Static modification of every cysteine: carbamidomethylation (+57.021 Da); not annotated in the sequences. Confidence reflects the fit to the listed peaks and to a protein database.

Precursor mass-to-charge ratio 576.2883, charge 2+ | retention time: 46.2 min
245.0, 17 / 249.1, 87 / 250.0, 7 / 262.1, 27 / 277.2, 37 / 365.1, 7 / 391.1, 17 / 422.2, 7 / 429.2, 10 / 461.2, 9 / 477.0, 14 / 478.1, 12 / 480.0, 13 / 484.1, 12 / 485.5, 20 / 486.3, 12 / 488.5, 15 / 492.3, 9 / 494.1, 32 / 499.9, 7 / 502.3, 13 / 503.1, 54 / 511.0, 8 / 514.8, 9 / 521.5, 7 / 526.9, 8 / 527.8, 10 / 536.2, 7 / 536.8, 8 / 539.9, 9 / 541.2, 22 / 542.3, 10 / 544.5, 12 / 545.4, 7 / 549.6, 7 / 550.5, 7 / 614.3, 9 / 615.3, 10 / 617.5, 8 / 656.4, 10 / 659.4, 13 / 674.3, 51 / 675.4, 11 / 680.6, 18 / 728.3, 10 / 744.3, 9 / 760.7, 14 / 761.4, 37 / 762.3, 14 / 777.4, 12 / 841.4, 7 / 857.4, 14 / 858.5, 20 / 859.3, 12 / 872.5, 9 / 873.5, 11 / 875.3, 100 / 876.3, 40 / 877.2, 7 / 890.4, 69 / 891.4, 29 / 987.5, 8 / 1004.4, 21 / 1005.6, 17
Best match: YLNSGNKINE 0.99
Modified residues: none
Formula: C49H78N14O18
Monoisotopic mass: 1150.5619 Da
Precursor error: +0.2 ppm
Matched intensity: 58%
Protein: Uncharacterized peptidase C22G7.01c (SPAC22G7.01c, Q09795)
Taxon: Schizosaccharomyces pombe
Precursor neutral mass: 1150.562 Da
Stretches of unproven order: Y1-L2, G5-K7
Assigned peaks: 245.0: y2-NH3, 249.1: a2, 262.1: y2, 277.2: b2, 391.1: b3, 461.2: b4-NH3, 503.1: y4 or b9++, 674.3: y6, 675.4: y6 13C, 744.3: y7-NH3, 761.4: y7, 762.3: y7 13C, 777.4: b7, 857.4: y8-H2O, 873.5: b8-NH3, 875.3: y8, 876.3: y8 13C, 890.4: b8, 891.4: b8 13C, 987.5: b9-NH3, 1004.4: b9

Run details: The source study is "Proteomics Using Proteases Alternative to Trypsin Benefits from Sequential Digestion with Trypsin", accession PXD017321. The sample was prepared from Schizosaccharomyces pombe OY26. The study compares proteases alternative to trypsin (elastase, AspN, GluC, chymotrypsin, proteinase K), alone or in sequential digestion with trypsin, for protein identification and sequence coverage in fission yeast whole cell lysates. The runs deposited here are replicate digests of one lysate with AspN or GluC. Conditions of this sample: strain: oy26; material: whole cell lysate; extract: in-gel digest with GluC. For digestion, Glu-C was used. Peptides were fragmented with CID and the spectra were recorded on LTQ Orbitrap Elite. Low-resolution MS/MS; allow 0.5 m/z on fragment masses.